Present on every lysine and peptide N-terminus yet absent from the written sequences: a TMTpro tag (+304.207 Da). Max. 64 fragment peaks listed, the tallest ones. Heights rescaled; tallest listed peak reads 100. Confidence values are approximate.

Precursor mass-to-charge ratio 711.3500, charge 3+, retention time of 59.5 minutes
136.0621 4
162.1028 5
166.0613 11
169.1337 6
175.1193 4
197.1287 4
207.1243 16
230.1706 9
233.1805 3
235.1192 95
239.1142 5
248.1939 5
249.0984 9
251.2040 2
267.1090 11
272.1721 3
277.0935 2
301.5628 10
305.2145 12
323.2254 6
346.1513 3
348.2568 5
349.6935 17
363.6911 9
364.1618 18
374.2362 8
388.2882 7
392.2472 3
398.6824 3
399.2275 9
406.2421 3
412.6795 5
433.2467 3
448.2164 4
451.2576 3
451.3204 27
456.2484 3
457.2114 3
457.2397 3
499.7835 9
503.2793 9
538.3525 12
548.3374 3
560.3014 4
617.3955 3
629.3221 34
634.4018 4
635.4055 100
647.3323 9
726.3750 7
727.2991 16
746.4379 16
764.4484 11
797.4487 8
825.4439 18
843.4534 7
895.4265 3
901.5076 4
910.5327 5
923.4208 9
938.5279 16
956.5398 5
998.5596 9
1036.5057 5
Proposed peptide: S[+79.9663]EGS[+79.9663]PVLPHEPSK
Confidence: high
Modified residues: phosphorylation on S1 and phosphorylation on S4 | Elemental formula: C75[13C]14H146N18[15N]4O33P2 | Precursor mass error: +1.5 ppm | Intensity explained: 39% | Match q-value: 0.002 | Protein: Traf2 and NCK-interacting protein kinase (Tnik, P83510) | Residues: 737-749 | Organism: Mus musculus | Observed mass: 2131.028 Da | Residues whose order the peaks leave open: S1-L7
Identified fragments:
y1 +K	451.3204
y2 +S	538.3525
y3 +P	635.4055
y4 +E	764.4484
y5 +H	901.5076
y5++	451.2576
y6 +P	998.5596
y6++	499.7835
y3-H2O	617.3955
y4-H2O	746.4379
b2-H3PO4	503.2793
b3-H3PO4	560.3014
b4-H3PO4	727.2991
b6-H3PO4	923.4208
b7-H3PO4	1036.5057
int(PHE-H2O)	346.1513
int(PHE)	364.1618
intact tag	305.2145

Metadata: The origin of the sample is Mus musculus. Conditions of this sample: material: brain. Cleavage enzyme: trypsin. Instrument: Q Exactive HF (fragmentation by HCD).